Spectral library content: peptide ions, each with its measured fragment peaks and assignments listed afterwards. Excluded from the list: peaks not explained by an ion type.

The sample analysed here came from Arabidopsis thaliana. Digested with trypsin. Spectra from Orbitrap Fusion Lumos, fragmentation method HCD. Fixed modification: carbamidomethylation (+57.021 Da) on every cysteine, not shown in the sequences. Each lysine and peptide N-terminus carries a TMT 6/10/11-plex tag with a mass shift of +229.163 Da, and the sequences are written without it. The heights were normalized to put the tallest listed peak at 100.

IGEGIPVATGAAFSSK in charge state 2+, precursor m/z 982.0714
230.170:52% = cleaved tag
315.259:11% = a1
343.255:18% = b1
376.276:25% = y1
400.275:9% = b2
463.308:14% = y2
501.323:7% = a3
529.319:21% = b3
550.340:21% = y3
586.340:63% = b4
671.430:59% = a5
697.409:16% = y4
699.425:72% = b5
768.446:14% = y5
796.471:6% = b6
839.481:6% = y6
895.545:12% = b7
896.506:18% = y7
966.584:12% = b8
973.065:9% = precursor-H2O++
997.552:20% = y8
1067.639:4% = b9
1068.591:23% = y9
1124.653:5% = b10
1167.650:4% = y10
1195.690:6% = b11
1246.698:9% = y11-H2O
1264.711:100% = y11
1413.790:4% = b13
1434.813:6% = y13
1620.882:11% = y15
ID confidence: almost certain